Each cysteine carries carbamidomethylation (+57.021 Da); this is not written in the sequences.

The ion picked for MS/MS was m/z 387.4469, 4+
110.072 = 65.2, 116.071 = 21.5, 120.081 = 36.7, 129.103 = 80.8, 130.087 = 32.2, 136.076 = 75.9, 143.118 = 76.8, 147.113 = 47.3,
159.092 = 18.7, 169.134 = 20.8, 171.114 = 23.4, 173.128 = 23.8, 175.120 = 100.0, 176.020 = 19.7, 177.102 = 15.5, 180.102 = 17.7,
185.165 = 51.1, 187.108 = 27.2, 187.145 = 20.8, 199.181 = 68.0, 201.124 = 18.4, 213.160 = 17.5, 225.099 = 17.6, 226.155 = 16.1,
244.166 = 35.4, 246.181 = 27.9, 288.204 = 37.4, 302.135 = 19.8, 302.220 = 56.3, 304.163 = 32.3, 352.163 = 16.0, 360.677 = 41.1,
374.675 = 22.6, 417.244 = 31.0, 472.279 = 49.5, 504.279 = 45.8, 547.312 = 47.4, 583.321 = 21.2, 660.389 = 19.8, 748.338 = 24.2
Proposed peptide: KFDHGYPTPSLER (good)
Modified residues: none; Share of listed intensity explained: 32%; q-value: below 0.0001; Source protein: UDP-galactopyranose mutase (NCU01824, Q1K582); Measured neutral mass: 1545.758 Da; Residues the ladder does not order: K1-Y6, P7-P9
Labelled peaks: 110.072 imm(H), 120.081 imm(F), 136.076 imm(Y), 175.120 y1, 304.163 y2, 374.675 b6 2+, 417.244 y3, 504.279 y4, 583.321 y5-H2O, 748.338 b6

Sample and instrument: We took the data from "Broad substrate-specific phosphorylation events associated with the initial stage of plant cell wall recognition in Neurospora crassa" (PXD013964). This one is from Neurospora crassa. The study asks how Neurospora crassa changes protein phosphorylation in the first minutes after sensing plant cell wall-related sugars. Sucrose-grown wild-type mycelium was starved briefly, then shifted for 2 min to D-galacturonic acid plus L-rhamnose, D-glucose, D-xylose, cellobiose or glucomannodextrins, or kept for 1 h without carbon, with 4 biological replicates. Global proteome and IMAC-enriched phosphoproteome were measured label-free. Mycelia lysed, reduced, alkylated, trypsin digested, C18 desalted; 200 µg peptides enriched for phosphopeptides by Fe3+-NTA IMAC; label-free LC-MS/MS on Q Exactive (HF) for global and phospho-proteome. Conditions of this sample: strain: FGSC 2489; genotype: wild type; medium: Vogel's salts, pre-grown on 2% sucrose; treatment: D-xylose; dose: 2 mM; time: 2 minute. Digestion enzyme: trypsin.